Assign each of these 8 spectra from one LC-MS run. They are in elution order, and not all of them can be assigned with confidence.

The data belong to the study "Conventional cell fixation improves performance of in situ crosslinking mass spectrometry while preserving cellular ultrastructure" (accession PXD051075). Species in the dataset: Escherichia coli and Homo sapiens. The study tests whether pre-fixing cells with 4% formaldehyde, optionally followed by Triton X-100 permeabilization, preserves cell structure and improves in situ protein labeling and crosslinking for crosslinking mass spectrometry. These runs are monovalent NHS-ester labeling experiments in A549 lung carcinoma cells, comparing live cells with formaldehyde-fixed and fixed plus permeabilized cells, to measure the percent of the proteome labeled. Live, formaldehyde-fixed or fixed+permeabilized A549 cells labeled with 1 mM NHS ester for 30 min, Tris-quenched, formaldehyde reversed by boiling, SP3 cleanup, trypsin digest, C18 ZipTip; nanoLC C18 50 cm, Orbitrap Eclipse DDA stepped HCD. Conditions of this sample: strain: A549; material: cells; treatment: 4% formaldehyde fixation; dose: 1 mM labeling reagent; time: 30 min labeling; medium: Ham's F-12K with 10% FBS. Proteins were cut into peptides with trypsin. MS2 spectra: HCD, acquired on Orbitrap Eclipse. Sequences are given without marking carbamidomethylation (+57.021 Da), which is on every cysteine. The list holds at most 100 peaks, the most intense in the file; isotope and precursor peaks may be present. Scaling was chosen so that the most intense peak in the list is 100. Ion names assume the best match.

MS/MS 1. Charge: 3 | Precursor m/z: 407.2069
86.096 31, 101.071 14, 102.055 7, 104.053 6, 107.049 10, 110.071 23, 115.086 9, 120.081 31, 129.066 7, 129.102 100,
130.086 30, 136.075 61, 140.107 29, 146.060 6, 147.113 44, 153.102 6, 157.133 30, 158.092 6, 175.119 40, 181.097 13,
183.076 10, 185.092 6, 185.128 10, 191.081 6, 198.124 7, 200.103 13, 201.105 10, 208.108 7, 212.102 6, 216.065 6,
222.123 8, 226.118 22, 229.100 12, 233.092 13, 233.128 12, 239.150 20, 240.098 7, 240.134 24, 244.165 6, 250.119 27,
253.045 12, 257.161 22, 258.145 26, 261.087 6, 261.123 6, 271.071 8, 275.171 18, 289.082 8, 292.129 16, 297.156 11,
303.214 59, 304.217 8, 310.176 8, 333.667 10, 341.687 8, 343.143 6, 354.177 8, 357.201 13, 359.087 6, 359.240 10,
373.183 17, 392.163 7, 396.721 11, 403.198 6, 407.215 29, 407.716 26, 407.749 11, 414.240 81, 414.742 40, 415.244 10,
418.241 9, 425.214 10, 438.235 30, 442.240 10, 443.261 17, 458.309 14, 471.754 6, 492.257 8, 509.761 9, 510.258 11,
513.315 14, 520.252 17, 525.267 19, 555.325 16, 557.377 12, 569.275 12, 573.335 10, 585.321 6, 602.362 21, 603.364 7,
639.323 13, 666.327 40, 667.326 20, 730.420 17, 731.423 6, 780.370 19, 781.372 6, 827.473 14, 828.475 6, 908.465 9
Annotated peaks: 101.071 -> imm(Q) | 136.075 -> imm(Y) | 158.092 -> y1-NH3 | 175.119 -> y1 | 250.119 -> a2 | 261.087 -> b2-NH3 | 303.214 -> y2 | 304.217 -> y2 iso1 | 357.201 -> y5-NH3++ | 414.240 -> y6++ | 414.742 -> y6++ iso1 | 415.244 -> y6++ iso2 | 418.241 -> y3 | 471.754 -> y7++ | 525.267 -> internal DPQK(prop) | 602.362 -> y4 | 603.364 -> y4 iso1 | 730.420 -> y5 | 731.423 -> y5 iso1 | 827.473 -> y6 | 828.475 -> y6 iso1
Shortlist:
- NYDPQK(prop)DKR - 90%

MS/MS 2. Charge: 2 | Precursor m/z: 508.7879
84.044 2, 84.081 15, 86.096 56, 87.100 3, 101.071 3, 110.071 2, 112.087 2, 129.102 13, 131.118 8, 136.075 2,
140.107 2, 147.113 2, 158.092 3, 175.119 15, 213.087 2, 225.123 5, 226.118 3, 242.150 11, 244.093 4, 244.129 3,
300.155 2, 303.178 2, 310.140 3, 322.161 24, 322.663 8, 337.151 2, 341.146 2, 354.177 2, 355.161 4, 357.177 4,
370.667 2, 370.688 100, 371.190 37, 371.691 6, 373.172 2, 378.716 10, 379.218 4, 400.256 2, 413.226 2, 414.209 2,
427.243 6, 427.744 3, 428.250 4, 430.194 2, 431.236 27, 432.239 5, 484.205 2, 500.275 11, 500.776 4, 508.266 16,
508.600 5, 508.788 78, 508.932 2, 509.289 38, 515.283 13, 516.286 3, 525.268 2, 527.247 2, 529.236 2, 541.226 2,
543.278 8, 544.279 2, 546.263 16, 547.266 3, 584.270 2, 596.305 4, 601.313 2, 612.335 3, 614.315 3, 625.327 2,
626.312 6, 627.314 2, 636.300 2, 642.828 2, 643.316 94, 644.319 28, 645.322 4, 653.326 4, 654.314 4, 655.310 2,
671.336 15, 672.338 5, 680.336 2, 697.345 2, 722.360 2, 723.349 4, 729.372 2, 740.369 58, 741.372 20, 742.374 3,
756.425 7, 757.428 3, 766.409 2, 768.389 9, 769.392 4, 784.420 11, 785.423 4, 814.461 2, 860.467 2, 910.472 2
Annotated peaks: 84.044 -> imm(E-H2O) | 86.096 -> imm(L/I) | 87.100 -> imm(L/I) iso1 | 101.071 -> imm(Q) | 112.087 -> imm(R-NH3) | 158.092 -> y1-NH3 | 175.119 -> y1 | 500.275 -> parent-NH3++ | 500.776 -> parent-NH3++ iso1 | 508.788 -> parent++ | 509.289 -> parent++ iso1 | 601.313 -> b4 | 729.372 -> b5 | 860.467 -> y6
Shortlist:
- RK(prop)EMQLR - 40%

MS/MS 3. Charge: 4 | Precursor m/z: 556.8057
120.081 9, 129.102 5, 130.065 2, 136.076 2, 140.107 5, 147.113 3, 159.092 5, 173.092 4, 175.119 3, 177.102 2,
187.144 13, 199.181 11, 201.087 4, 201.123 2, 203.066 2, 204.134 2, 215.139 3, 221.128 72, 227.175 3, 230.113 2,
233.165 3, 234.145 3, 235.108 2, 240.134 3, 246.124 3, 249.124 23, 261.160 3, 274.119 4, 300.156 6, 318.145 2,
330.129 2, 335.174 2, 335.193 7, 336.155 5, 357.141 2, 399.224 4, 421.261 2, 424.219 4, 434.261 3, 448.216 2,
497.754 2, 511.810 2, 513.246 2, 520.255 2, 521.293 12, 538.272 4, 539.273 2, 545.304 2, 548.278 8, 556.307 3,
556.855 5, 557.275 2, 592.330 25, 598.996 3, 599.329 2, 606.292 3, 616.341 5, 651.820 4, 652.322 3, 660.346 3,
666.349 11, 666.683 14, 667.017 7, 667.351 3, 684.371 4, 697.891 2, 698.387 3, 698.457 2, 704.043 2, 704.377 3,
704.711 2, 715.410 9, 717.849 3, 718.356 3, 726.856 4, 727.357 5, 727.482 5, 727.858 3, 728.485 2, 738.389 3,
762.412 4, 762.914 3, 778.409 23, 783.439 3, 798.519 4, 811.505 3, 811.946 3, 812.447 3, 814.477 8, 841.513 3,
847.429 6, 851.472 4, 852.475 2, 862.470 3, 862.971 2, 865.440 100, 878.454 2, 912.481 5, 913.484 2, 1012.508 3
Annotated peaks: 175.119 -> y1 | 199.181 -> a2 | 227.175 -> b2 | 511.810 -> y9++ | 598.996 -> y16+++ | 599.329 -> y16+++ iso1 | 666.349 -> y18+++ | 666.683 -> y18+++ iso1 | 667.017 -> y18+++ iso2 | 667.351 -> y18+++ iso3 | 697.891 -> y12++ | 698.387 -> y12++ iso1 | 704.043 -> y19+++ | 704.377 -> y19+++ iso1 | 704.711 -> y19+++ iso2 | 727.482 -> y6 | 728.485 -> y6 iso1 | 762.412 -> y13++ | 762.914 -> y13++ iso1 | 798.519 -> y7 | 811.946 -> y14++ | 812.447 -> y14++ iso1 | 862.470 -> y15++ | 862.971 -> y15++ iso1
Shortlist:
- LLSDATVEKDESHAGK(prop)VVLR picked at isotope +1 - 40%

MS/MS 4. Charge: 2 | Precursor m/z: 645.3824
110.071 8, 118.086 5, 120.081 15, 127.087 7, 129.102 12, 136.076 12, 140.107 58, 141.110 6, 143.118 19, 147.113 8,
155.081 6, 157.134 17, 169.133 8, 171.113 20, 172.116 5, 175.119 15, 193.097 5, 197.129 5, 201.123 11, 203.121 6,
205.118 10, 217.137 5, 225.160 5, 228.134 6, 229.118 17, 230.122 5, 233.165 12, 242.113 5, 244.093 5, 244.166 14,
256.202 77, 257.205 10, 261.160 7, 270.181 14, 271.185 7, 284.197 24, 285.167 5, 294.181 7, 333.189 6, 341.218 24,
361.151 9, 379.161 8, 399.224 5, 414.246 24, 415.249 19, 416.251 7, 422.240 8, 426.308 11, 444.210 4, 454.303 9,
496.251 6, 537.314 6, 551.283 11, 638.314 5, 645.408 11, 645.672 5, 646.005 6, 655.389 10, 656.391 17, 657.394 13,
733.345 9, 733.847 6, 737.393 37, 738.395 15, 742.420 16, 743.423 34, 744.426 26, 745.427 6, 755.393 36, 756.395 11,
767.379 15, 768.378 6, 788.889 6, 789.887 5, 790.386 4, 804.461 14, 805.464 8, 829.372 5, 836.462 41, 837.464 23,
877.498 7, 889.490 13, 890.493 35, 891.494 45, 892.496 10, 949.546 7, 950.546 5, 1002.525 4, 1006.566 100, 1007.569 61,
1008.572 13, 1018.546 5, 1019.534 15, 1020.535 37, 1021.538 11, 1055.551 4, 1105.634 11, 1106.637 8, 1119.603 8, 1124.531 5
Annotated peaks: 136.076 -> imm(Y) | 157.134 -> a1 | 175.119 -> y1 | 256.202 -> a2 | 257.205 -> a2 iso1 | 270.181 -> internal VGI | 284.197 -> b2 | 333.189 -> y3 | 341.218 -> b3 | 426.308 -> a4 | 454.303 -> b4 | 496.251 -> y4 | 737.393 -> y6 | 738.395 -> y6 iso1 | 836.462 -> y7 | 837.464 -> y7 iso1 | 949.546 -> y8 | 950.546 -> y8 iso1 | 1006.566 -> y9 | 1007.569 -> y9 iso1 | 1008.572 -> y9 iso2 | 1105.634 -> y10 | 1106.637 -> y10 iso1
Shortlist:
- K(prop)VGIVGK(prop)YGTR - 90%

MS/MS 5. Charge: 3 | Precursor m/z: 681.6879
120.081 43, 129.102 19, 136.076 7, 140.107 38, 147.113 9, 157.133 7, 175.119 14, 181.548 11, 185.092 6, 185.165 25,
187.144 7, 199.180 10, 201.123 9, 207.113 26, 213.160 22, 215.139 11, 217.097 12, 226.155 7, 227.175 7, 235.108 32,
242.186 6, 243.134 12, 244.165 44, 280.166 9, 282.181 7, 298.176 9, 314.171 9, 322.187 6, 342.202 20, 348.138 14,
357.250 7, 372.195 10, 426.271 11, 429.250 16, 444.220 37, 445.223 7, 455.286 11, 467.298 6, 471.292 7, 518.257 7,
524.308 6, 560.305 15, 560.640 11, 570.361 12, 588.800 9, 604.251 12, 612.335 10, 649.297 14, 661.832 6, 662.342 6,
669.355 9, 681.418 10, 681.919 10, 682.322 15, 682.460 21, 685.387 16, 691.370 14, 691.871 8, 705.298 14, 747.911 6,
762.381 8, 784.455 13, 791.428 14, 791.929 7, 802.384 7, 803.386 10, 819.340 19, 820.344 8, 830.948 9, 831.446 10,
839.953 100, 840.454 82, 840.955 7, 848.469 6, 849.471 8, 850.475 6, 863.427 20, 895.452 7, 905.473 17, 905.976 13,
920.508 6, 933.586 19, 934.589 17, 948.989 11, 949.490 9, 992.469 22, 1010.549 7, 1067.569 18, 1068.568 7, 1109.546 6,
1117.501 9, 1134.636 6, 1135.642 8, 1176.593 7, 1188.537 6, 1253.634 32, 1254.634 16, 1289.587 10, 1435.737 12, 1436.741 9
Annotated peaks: 175.119 -> y1 | 185.165 -> a2 | 213.160 -> b2 | 342.202 -> b3 | 444.220 -> y4 | 445.223 -> y4 iso1 | 455.286 -> b4 | 604.251 -> y5 | 705.298 -> y6 | 819.340 -> y7 | 820.344 -> y7 iso1 | 1117.501 -> y9 | 1188.537 -> y10 | 1289.587 -> y11
Shortlist:
- VLELVSITANK(prop)NTCPGDR - 90%

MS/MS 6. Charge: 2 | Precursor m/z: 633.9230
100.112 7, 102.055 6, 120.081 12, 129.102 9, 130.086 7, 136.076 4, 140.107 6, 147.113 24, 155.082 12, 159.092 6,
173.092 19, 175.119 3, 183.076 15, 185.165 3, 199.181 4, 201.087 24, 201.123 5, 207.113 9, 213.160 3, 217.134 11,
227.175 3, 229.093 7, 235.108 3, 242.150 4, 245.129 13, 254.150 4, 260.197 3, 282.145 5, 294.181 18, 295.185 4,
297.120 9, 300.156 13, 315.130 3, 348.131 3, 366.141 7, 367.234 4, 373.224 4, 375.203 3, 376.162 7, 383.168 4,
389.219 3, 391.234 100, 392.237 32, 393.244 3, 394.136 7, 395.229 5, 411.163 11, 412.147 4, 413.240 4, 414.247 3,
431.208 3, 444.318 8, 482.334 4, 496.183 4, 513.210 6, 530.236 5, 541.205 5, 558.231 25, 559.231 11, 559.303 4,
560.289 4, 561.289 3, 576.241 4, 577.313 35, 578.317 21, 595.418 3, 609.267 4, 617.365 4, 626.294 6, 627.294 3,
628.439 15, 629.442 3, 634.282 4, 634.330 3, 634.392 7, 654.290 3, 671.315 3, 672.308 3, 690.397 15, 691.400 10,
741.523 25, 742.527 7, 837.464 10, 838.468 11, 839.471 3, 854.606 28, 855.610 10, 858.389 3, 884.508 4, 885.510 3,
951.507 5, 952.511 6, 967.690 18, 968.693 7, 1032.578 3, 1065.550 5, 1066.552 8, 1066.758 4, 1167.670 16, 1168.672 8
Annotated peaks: 102.055 -> a1 | 129.102 -> y1-H2O | 130.086 -> y1-NH3 | 147.113 -> y1 | 173.092 -> a2 | 183.076 -> b2-H2O | 201.087 -> b2 | 260.197 -> y2 | 282.145 -> b3-H2O | 300.156 -> b3 | 395.229 -> b4-H2O | 413.240 -> b4 | 444.318 -> y3 | 482.334 -> internal LK(prop)K(prop) | 595.418 -> internal LLK(prop)K(prop) | 628.439 -> y4 | 629.442 -> y4 iso1 | 741.523 -> y5 | 742.527 -> y5 iso1 | 854.606 -> y6 | 855.610 -> y6 iso1 | 967.690 -> y7 | 968.693 -> y7 iso1 | 1066.758 -> y8
Shortlist:
- EAVLLLK(prop)K(prop)LK - 90%

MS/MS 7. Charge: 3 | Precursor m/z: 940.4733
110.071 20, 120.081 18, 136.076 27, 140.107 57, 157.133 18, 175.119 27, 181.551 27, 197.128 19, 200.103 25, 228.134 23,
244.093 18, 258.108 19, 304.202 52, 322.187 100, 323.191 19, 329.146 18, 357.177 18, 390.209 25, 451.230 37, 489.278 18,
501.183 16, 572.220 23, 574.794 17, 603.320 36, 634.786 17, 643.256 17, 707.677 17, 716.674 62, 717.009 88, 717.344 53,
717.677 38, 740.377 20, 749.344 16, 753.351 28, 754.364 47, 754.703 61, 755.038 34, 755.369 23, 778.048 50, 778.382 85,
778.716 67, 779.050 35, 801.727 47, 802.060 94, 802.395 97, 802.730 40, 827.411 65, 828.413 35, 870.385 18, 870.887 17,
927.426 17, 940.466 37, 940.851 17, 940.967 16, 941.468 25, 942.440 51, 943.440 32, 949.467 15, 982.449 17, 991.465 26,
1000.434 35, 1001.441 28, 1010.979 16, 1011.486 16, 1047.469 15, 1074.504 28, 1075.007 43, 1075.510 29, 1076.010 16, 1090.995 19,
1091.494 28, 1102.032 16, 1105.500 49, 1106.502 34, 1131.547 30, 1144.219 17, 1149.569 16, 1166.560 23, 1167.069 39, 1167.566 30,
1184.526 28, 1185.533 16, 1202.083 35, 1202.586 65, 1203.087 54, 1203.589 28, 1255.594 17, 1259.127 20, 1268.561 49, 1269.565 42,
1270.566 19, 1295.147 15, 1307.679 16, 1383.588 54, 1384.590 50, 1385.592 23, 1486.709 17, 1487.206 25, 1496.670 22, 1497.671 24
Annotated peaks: 110.071 -> imm(H) | 228.134 -> b2 | 753.351 -> y7 | 982.449 -> y10 | 1184.526 -> y12 | 1185.533 -> y12 iso1
Shortlist:
- LNNDPGWK(prop)NLTVILSDASAPGEGEHK picked at isotope +1 - 40%

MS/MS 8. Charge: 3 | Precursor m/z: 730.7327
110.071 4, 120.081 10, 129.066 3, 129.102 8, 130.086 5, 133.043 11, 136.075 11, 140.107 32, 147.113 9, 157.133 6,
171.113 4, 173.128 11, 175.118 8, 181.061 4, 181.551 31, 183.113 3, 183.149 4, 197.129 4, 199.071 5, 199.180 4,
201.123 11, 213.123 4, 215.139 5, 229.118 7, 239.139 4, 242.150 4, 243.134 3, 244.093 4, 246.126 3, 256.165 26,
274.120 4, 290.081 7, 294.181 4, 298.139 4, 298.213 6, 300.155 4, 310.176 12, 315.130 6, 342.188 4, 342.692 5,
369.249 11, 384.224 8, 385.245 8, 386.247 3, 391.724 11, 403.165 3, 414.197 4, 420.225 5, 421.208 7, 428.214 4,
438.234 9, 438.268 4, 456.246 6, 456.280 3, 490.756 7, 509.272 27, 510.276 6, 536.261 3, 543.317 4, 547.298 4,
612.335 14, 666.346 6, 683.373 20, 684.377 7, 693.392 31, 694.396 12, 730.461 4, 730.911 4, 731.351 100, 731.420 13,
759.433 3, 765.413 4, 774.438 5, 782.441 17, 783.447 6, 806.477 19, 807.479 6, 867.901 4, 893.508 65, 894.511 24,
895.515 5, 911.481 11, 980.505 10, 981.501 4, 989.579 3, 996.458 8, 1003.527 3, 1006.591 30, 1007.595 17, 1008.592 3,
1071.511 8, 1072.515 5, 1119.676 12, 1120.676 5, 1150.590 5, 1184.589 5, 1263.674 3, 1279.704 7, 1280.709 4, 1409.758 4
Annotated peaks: 129.102 -> y1-H2O | 130.086 -> y1-NH3 | 133.043 -> imm(C(cam)) | 136.075 -> imm(Y) | 147.113 -> y1 | 171.113 -> internal AV | 173.128 -> internal LS-CO | 183.113 -> internal LS-H2O | 201.123 -> internal LS | 229.118 -> internal VE | 239.139 -> b2-NH3 | 242.150 -> b4++ | 244.093 -> internal NE | 246.126 -> internal CL-CO | 256.165 -> b2 | 274.120 -> internal CL | 290.081 -> internal EC | 298.213 -> internal K(prop)I | 300.155 -> internal EAV | 310.176 -> y2 | 315.130 -> internal NEA | 342.188 -> b6++ | 369.249 -> b3 | 384.224 -> internal K(prop)AQ | 385.245 -> internal SLK(prop) | 386.247 -> internal SLK(prop) iso1 | 391.724 -> b7++ | 403.165 -> internal ECL | 414.197 -> internal NEAV | 420.225 -> y3-H2O | 421.208 -> y3-NH3 | 428.214 -> internal INEA | 438.234 -> y3 | 456.246 -> b8++ | 456.280 -> internal SLK(prop)A | 509.272 -> y4 | 510.276 -> y4 iso1 | 536.261 -> b9++ | 612.335 -> b5 | 666.346 -> b6-NH3 | 683.373 -> b6 | 684.377 -> b6 iso1 | 693.392 -> y5 | 694.396 -> y5 iso1 | 765.413 -> b7-NH3 | 782.441 -> b7 | 783.447 -> b7 iso1 | 806.477 -> y6 | 807.479 -> y6 iso1 | 893.508 -> y7 | 894.511 -> y7 iso1 | 895.515 -> y7 iso2 | 911.481 -> b8 | 1006.591 -> y8 | 1007.595 -> y8 iso1 | 1008.592 -> y8 iso2 | 1071.511 -> b9 | 1072.515 -> b9 iso1 | 1119.676 -> y9 | 1120.676 -> y9 iso1 | 1184.589 -> b10 | 1279.704 -> y10 | 1280.709 -> y10 iso1
Shortlist:
- AK(prop)INEAVECLLSLK(prop)AQYK - 70%